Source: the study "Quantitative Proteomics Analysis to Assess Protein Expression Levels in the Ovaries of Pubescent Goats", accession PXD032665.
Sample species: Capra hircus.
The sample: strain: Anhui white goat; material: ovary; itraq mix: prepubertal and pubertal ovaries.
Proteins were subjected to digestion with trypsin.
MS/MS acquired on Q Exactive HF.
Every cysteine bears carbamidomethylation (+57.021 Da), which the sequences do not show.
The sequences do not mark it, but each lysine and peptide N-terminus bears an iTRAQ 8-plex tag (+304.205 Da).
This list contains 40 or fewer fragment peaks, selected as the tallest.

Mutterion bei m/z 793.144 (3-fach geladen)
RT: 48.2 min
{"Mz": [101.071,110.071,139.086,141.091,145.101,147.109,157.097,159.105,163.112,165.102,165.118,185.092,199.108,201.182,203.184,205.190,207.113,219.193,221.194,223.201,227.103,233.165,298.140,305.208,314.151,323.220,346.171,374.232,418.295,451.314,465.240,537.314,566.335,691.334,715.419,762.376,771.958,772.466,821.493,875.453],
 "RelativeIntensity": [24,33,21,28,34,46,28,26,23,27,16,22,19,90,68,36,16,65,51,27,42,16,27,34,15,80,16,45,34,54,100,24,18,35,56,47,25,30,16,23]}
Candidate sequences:
1. ISVTRPDSIVGIVAVDK - strong
Modified residues: only the fixed ones
Chemical formula: C92[13C]14H185N27[15N]2O31
Monoisotopic mass: 2376.4202 Da
Share of listed intensity explained: 17%
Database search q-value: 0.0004
Precursor neutral mass: 2376.410 Da
Residues whose order the peaks leave open: S2-D7, S8-G11, A14-D16
Identified fragments:
y1 451.314
b1 418.295
b7²⁺ 537.314
b11²⁺ 715.419
b12²⁺ 771.958
b13²⁺ 821.493
b12²⁺+i 772.466